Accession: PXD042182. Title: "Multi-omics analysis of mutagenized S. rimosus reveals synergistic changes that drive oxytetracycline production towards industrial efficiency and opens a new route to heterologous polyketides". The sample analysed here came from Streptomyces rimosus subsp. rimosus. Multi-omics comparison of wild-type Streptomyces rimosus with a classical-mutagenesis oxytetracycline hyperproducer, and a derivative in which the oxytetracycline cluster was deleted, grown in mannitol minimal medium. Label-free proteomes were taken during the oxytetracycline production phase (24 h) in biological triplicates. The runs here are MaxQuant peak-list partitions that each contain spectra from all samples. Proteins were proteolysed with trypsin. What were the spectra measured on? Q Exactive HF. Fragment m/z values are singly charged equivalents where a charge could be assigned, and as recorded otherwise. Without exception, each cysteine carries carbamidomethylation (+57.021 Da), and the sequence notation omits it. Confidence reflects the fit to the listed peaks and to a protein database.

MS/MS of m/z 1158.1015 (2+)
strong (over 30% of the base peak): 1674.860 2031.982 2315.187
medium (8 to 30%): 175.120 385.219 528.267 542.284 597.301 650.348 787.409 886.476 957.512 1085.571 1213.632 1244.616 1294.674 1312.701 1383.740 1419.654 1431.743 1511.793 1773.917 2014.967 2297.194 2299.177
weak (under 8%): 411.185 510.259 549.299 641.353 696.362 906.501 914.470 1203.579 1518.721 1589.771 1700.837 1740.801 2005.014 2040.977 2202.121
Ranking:
- LPTETVYQAVQQAVHTTTATR	confident
Formula: C100H163N29O34 | Precursor error: -1.4 ppm | Bonds covered: 14 of 20 | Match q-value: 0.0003 | Precursor neutral mass: 2314.188 Da | Order taken from the database: P2-T5, T17-T20
Ion assignments: [(175.120, "y1+"), (549.299, "y5+"), (650.348, "y6+"), (787.409, "y7+"), (886.476, "y8+"), (957.512, "y9+"), (1085.571, "y10+"), (1213.632, "y11+"), (1312.701, "y12+"), (1383.740, "y13+"), (1511.793, "y14+"), (1674.860, "y15+"), (1773.917, "y16+"), (2202.121, "y20+"), (542.284, "b5+"), (641.353, "b6+"), (914.470, "b8-H2O+"), (528.267, "int. PTETV")]